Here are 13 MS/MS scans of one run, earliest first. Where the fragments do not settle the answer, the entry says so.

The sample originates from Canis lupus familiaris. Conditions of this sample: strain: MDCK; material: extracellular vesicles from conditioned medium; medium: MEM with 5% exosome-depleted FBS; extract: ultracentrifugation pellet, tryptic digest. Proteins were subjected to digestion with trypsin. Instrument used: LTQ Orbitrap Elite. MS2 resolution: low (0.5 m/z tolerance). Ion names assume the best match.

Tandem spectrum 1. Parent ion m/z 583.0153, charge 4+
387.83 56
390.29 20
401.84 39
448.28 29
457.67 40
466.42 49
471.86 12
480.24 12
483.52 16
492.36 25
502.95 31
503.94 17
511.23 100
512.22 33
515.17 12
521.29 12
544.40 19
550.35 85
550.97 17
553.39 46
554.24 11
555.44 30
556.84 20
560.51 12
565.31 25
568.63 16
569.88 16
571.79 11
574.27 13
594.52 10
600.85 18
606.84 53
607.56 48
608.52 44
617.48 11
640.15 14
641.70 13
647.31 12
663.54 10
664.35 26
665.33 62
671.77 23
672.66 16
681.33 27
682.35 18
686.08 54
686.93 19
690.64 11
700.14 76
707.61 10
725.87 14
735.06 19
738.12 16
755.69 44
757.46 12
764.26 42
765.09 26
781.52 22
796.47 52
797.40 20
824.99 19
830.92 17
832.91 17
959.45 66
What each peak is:
ion	m/z
y3	390.29
y4	553.39
y5	681.33
y6	796.47
y7	959.45
y12^2	700.14
y13^2	764.26
y14^2	832.91
b5	511.23
b7	665.33
b8^2	401.84
b9^2	466.42
b13^2	617.48
b14^2	686.08
b14^3	457.67
b16^2	824.99
y5-17	664.35
b7-18 or b18^3	647.31
b5 iso1	512.22
y4 iso1	554.24
y6 iso1	797.40
Candidate sequences:
#1 RPGAEPGHEGSTGHYN[Deamidated]QYSQR (prob. 0.95)
Chemical formula: C97H141N33O35; Theoretical neutral mass: 2328.0268 Da; Precursor error: +2.3 ppm; Intensity explained: 46%; Observed mass: 2328.032 Da; Order not shown by the fragments: R1-E5, P6-G7, G10-G13, S19-R21

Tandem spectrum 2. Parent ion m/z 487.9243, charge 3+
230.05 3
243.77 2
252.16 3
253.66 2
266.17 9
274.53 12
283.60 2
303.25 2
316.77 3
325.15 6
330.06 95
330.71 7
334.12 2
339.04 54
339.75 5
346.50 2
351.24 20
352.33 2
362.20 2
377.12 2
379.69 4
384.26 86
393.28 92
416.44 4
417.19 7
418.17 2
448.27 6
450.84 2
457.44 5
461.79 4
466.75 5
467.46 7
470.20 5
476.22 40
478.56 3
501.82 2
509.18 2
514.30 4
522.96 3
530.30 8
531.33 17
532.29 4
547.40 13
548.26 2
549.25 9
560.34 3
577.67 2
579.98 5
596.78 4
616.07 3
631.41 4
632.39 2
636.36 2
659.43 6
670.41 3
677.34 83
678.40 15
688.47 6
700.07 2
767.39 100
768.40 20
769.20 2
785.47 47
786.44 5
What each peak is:
ion	m/z
y2	303.25
y3	417.19
y4	530.30
y5	631.41
y6	688.47
y7	785.47
y7^2	393.28
b2	252.16
b3	351.24
b4	448.27
b5	549.25
b6	677.34
b6^2	339.04
b9^2	466.75
y10-18^2	547.40
b5-18	531.33
b3 iso1	352.33
y3 iso1	418.17
b5-18 iso1	532.29
y5 iso1	632.39
b6 iso1	678.40
y7 iso1	786.44
Candidate sequences:
#1 [Carbamidomethyl]-GHVPTQPGTLNQR (prob. 0.65)
#2 GH[Carbamidomethyl]VPTQPGTLNQR (prob. 0.10)
Observed mass: 1460.751 Da

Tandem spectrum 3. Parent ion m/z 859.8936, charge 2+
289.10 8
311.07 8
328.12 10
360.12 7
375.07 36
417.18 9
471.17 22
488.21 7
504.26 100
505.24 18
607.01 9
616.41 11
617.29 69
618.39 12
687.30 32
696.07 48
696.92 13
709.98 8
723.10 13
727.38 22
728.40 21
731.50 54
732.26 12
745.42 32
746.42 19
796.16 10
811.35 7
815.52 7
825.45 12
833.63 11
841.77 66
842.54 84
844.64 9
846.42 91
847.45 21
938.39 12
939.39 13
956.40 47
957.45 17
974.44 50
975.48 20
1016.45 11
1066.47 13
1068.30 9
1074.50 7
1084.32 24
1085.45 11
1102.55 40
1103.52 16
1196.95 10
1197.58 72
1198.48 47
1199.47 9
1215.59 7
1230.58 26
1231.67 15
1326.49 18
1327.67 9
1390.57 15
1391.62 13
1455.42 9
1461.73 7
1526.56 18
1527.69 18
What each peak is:
ion	m/z
y3	375.07
y4	504.26
y5	617.29
y6	745.42
y7	846.42
y8^2	488.21
y9	1102.55
y10	1230.58
y11	1390.57
y11^2	696.07
y12	1461.73
y12^2	731.50
b10	1215.59
b3-18	311.07
b4-18	471.17
b8-18	956.40
b10-18	1197.58
b11-18	1326.49
b13-18	1526.56
a9	1074.50
y6-18 or b6-18	727.38
y8 or b8	974.44
y4 iso1	505.24
y5 iso1	618.39
y6 iso1	746.42
y7 iso1	847.45
b8-18 iso1	957.45
y9 iso1	1103.52
b10-18 iso1	1198.48
y10 iso1	1231.67
b11-18 iso1	1327.67
y11 iso1	1391.62
b13-18 iso1	1527.69
Candidate sequences:
#1 E[Carbamidomethyl]AAC[Carbamidomethyl]QQQTQIEEAR (prob. 0.40)
#2 [Carbamidomethyl]-EAAC[Carbamidomethyl]QQQTQIEEAR (prob. 0.20)
Observed mass: 1717.773 Da

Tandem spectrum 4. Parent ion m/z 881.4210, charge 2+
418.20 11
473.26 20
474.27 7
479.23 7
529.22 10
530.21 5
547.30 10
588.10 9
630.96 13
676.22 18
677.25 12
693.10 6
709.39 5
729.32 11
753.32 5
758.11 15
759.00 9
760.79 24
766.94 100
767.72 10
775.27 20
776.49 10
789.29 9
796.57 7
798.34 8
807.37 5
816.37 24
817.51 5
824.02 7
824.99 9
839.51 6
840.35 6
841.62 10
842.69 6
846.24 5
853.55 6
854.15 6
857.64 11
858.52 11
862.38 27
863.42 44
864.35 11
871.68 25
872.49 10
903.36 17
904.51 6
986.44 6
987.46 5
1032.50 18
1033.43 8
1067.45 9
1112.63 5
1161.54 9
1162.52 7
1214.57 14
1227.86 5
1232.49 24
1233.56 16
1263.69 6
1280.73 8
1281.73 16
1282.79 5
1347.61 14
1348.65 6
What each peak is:
ion	m/z
y3	418.20
y4	547.30
y5	676.22
y6	775.27
y7	903.36
y8	1032.50
y9	1161.54
y10	1232.49
y11	1347.61
y13^2	766.94
b5	529.22
b7	729.32
b9	986.44
b11	1214.57
b8-18	840.35
b10-18	1067.45
y7 iso1	904.51
y8 iso1	1033.43
y9 iso1	1162.52
y10 iso1	1233.56
y11 iso1	1348.65
Candidate sequences:
#1 LDGKDAEEKVEEENR with an M+1 precursor (prob. 0.99)
Chemical formula: C71H117N21O31; Theoretical neutral mass: 1759.8224 Da; Intensity explained: 43%; Observed mass: 1760.827 Da (M+1 peak); Order not shown by the fragments: L1-D2, G3-K4, E13-R15

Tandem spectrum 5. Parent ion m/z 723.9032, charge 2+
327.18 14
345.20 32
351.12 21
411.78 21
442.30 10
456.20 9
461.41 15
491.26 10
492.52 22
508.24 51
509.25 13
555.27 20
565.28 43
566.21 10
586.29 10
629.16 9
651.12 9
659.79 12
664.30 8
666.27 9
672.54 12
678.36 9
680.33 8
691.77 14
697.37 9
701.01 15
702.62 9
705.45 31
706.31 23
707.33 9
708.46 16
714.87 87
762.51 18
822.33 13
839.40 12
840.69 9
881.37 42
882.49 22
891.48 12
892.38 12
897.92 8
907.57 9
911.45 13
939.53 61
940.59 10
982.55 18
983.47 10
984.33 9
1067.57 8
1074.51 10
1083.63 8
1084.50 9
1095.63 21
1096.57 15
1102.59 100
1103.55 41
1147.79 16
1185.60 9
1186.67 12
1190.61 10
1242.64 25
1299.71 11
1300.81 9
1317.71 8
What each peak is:
ion	m/z
y3	345.20
y4	508.24
y6	708.46
b3	442.30
b8	939.53
b9	1102.59
y3-18	327.18
y4-17	491.26
y8-17	891.48
b9-18	1084.50
p-18^2	714.87
y4 iso1	509.25
b8 iso1	940.59
b9 iso1	1103.55
Candidate sequences:
#1 [Carbamidomethyl]-RVEPTVTVYPTK (prob. 0.40)
#2 RVE[Carbamidomethyl]PTVTVYPTK (prob. 0.20)
Observed mass: 1445.792 Da

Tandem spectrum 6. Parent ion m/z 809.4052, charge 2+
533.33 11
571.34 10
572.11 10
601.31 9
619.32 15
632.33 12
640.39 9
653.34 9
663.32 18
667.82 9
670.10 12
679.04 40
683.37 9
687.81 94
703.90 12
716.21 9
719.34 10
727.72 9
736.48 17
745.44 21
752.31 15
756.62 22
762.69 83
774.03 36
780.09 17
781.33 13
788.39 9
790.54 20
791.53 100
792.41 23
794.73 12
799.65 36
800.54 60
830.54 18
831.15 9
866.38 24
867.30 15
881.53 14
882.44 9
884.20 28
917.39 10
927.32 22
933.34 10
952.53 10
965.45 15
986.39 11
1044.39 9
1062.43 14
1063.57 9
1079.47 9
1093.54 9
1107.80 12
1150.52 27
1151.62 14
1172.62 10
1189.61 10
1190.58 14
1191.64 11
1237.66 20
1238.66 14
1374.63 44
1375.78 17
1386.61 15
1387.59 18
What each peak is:
ion	m/z
y5	533.33
y6	632.33
y7	719.34
y8	866.38
y9	965.45
y10	1093.54
y11	1150.52
y12	1237.66
y12^2	619.32
y13	1374.63
y13^2	687.81
y14^2	745.44
b6	653.34
b7	752.31
b9	986.39
b13	1386.61
y13-18^2	679.04
p-18^2	800.54
y8 iso1	867.30
y11 iso1	1151.62
y12 iso1	1238.66
y13 iso1	1375.78
Candidate sequences:
#1 KDHSGQVFSVVSN[Deamidated]GR (prob. 0.95)
Chemical formula: C68H108N22O24; Theoretical neutral mass: 1616.7907 Da; Precursor error: +3.2 ppm; Intensity explained: 41%; Observed mass: 1616.796 Da; Order not shown by the fragments: V11-N13, G14-R15

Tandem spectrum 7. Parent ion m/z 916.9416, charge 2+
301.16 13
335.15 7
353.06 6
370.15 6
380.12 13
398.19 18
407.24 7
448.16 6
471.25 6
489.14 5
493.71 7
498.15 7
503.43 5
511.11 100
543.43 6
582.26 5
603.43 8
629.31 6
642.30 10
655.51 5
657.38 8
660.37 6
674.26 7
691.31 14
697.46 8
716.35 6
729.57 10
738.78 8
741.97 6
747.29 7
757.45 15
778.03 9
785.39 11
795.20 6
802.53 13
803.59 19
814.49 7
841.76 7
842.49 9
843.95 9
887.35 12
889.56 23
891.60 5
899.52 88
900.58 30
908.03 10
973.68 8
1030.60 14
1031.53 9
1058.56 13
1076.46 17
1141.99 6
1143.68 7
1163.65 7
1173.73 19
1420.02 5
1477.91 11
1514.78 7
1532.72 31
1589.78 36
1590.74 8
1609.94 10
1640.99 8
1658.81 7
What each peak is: nothing assigned
Candidate sequences: no reliable match
Observed mass: 1831.869 Da

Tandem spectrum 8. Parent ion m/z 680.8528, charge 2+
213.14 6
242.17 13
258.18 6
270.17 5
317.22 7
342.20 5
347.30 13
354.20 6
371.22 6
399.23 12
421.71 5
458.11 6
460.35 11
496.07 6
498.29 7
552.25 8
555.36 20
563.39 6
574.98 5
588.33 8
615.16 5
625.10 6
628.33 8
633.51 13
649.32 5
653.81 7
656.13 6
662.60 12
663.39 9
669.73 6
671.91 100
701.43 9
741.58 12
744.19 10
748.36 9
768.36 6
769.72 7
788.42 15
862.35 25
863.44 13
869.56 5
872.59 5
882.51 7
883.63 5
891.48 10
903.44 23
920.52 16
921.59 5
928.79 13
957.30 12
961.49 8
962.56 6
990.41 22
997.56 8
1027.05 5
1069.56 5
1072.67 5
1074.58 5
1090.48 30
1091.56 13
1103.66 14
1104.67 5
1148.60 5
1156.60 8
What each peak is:
ion	m/z
y3	347.30
y4	460.35
y5	588.33
y6	701.43
y7	788.42
y8	903.44
y9	990.41
y10	1103.66
y10^2	552.25
b3	371.22
b4	458.11
b3-17	354.20
b5-18	555.36
b9-17	997.56
p-18^2	671.91
y10 iso1	1104.67
Candidate sequences:
#1 QELSN[Deamidated]SLQIAEK (prob. 0.99)
Chemical formula: C57H97N15O23; Theoretical neutral mass: 1359.6882 Da; Precursor error: +2.1 ppm; Intensity explained: 40%; Observed mass: 1359.691 Da; Order not shown by the fragments: Q1-E2, A10-K12

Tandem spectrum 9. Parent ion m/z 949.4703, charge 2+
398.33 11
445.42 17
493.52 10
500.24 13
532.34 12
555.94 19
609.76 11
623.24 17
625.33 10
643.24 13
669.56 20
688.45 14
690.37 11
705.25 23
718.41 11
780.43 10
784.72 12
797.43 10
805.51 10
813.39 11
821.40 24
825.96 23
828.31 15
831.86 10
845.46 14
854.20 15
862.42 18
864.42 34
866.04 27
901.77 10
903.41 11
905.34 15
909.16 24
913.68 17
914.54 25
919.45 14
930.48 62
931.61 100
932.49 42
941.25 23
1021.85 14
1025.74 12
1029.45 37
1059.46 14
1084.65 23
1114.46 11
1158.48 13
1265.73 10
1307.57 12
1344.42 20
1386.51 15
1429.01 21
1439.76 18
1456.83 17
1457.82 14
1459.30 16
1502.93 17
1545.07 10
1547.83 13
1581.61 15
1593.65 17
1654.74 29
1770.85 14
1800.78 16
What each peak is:
ion	m/z
y6	669.56
y7	784.72
y9	1084.65
b5	500.24
b10	1114.46
b13	1456.83
b15	1654.74
y8-17	930.48
b8-17	797.43
b13-17	1439.76
b13 iso1	1457.82
Candidate sequences:
#1 SLLEGQDAHYN[Deamidated]NLPTPK (prob. 0.30)
Observed mass: 1896.926 Da

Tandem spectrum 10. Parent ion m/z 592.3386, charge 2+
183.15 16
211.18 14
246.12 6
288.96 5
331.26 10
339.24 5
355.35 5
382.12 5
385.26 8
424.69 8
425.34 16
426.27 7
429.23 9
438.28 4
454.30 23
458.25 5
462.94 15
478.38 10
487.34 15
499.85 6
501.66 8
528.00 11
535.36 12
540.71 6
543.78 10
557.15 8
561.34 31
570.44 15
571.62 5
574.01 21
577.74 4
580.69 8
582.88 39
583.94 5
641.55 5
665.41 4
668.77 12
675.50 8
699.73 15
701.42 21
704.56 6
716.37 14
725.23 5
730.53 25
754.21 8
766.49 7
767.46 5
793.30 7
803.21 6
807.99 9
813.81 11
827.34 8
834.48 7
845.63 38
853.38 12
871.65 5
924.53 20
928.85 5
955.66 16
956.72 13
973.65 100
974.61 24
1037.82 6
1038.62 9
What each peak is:
ion	m/z
y3	331.26
y7	730.53
y8	845.63
y9	973.65
y9^2	487.34
y10^2	543.78
b2	211.18
b3	339.24
b4	454.30
b8	853.38
b9	924.53
y9-18	955.66
y9-18^2	478.38
b6-18	665.41
a2	183.15
p-18^2	582.88
y9 iso1	974.61
Candidate sequences:
#1 PIQDTQAVAIK (prob. 0.99)
Chemical formula: C52H90N14O17; Theoretical neutral mass: 1182.6608 Da; Precursor error: +1.5 ppm; Intensity explained: 47%; Observed mass: 1182.663 Da; Specificity: one end was not made by the enzyme; Order not shown by the fragments: T5-V8, I10-K11

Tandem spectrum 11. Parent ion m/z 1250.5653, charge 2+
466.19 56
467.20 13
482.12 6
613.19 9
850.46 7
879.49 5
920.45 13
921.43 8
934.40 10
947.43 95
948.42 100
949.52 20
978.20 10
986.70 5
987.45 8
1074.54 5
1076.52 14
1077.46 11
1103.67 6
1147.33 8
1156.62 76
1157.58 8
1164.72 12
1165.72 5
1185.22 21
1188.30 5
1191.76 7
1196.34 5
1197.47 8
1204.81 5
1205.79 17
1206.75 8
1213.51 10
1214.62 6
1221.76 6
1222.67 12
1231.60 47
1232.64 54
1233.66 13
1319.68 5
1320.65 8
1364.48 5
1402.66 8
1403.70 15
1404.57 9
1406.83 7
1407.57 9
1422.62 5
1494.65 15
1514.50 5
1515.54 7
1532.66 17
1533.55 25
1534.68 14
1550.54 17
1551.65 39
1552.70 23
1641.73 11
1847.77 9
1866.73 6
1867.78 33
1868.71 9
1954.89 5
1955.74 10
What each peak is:
ion	m/z
y4	466.19
y8	850.46
y9	947.43
y10	1076.52
y12	1319.68
y13	1406.83
y17	1866.73
y17^2	934.40
b14	1550.54
b6-18	613.19
b13-18	1403.70
b14-18	1532.66
y4 iso1	467.20
y10 iso1	1077.46
b13-18 iso1	1404.57
Candidate sequences:
#1 EGPPYSPEFSSGWEPPATDPHGR with an M+3 precursor (prob. 0.90)
Chemical formula: C112H153N29O37; Theoretical neutral mass: 2496.0982 Da; Intensity explained: 28%; Observed mass: 2499.116 Da (M+3 peak); Order not shown by the fragments: E1-S6, P7-S10, G12-W13, P16-D19, P20-R23

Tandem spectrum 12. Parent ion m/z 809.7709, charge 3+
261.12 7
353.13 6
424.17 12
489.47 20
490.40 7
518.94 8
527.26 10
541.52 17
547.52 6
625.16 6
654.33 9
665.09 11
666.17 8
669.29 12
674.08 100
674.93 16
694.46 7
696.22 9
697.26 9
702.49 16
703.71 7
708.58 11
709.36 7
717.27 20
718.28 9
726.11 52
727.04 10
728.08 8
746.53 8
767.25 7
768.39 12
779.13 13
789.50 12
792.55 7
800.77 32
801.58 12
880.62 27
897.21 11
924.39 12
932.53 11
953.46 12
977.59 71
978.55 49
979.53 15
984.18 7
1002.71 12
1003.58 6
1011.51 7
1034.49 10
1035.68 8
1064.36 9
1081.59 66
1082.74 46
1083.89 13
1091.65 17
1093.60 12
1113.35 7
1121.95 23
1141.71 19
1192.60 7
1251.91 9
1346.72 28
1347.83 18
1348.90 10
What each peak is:
ion	m/z
y2	261.12
y3	424.17
y7	880.62
y8	977.59
y8^2	489.47
y9	1091.65
y10	1192.60
y12	1346.72
y12^2	674.08
y20^2	1121.95
b5	654.33
b9	1081.59
b9^2	541.52
b13^2	726.11
b17^2	953.46
b18^2	1002.71
y12-18^2	665.09
y8 iso1	978.55
b9 iso1	1082.74
y12 iso1	1347.83
Candidate sequences:
#1 [Carbamidomethyl]-KPEELKDLAPGTNPPFLVYNK (prob. 0.55)
#2 K[Carbamidomethyl]PEELKDLAPGTNPPFLVYNK (prob. 0.20)
Observed mass: 2426.291 Da

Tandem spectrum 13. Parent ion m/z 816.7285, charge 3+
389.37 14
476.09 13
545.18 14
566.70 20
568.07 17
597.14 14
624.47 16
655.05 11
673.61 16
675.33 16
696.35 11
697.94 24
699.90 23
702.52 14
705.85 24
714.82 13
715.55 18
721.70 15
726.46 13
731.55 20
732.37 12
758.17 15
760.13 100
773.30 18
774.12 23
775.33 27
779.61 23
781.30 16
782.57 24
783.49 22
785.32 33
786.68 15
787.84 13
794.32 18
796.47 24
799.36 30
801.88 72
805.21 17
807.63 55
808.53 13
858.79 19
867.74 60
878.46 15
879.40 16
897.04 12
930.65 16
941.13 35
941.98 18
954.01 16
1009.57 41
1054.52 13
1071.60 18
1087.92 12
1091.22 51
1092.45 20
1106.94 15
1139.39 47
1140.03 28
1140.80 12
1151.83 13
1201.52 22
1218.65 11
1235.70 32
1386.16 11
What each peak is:
ion	m/z
y10^2	624.47
y11^2	697.94
y14^2	867.74
y15^2	941.13
y16^2	1009.57
y16^3	673.61
y17^2	1091.22
y18^2	1139.39
y18^3	760.13
b5	715.55
b8	1054.52
b9	1201.52
b17^2	1071.60
b18^2	1151.83
b6-18	794.32
b11^2 or b17^3	714.82
Candidate sequences:
#1 [Carbamidomethyl]-IPYHFPIEFPEEDNRTVC[Carbamidomethyl]K (prob. 0.80)
Observed mass: 2447.164 Da